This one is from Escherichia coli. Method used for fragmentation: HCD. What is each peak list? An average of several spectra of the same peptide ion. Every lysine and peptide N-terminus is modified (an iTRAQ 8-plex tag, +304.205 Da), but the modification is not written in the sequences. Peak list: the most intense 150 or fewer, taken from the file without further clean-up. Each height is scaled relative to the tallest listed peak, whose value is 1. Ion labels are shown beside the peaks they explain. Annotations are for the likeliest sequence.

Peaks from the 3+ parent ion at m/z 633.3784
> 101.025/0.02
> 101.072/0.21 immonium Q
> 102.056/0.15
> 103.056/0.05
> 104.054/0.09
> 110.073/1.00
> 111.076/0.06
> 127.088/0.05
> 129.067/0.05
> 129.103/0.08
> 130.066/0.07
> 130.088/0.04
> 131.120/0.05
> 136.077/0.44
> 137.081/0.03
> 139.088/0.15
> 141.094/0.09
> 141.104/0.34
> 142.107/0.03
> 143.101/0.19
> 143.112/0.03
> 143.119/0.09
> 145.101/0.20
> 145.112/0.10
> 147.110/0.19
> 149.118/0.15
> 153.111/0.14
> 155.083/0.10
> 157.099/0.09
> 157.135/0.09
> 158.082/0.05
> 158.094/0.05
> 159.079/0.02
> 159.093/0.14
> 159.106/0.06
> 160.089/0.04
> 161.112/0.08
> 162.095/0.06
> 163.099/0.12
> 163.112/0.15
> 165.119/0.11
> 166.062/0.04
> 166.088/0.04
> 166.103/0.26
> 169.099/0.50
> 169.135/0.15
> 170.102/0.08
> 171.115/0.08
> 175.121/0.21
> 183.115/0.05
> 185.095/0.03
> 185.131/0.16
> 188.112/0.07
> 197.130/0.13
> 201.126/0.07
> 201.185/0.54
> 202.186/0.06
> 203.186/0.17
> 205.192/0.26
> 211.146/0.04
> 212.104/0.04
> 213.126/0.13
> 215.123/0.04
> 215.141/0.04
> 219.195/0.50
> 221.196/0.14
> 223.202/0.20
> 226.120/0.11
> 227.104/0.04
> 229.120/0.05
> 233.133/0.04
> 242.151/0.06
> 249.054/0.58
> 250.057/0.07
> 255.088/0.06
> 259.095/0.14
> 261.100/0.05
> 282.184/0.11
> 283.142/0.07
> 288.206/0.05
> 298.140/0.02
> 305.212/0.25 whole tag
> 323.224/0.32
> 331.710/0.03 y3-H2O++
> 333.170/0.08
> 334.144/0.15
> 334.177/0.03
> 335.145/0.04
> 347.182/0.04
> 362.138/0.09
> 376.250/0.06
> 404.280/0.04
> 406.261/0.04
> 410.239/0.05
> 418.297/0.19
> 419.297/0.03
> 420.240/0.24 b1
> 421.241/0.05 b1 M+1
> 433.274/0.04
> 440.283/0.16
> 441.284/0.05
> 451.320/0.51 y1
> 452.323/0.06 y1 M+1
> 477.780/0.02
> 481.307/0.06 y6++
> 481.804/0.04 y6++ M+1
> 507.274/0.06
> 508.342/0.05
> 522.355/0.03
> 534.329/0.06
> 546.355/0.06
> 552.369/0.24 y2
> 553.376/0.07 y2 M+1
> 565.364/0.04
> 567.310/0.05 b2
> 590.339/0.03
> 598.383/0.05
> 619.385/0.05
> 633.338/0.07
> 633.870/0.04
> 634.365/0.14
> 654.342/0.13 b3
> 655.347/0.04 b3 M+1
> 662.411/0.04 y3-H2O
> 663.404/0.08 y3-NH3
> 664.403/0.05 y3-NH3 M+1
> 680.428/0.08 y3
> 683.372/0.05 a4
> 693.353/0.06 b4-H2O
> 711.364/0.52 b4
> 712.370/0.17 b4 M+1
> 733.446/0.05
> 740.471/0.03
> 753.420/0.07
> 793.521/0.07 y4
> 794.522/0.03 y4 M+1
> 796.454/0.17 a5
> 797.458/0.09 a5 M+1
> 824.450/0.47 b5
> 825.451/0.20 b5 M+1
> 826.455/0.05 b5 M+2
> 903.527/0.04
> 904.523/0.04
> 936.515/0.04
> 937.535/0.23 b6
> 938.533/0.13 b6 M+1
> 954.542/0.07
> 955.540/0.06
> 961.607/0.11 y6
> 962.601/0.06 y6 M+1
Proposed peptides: {"DFSGIIPALQTK": "very high, 99%"}
Formula: C73[13C]14H144N20[15N]2O24; Share of listed intensity explained: 26%; Bond coverage: 10 of 11; Taxon: Escherichia coli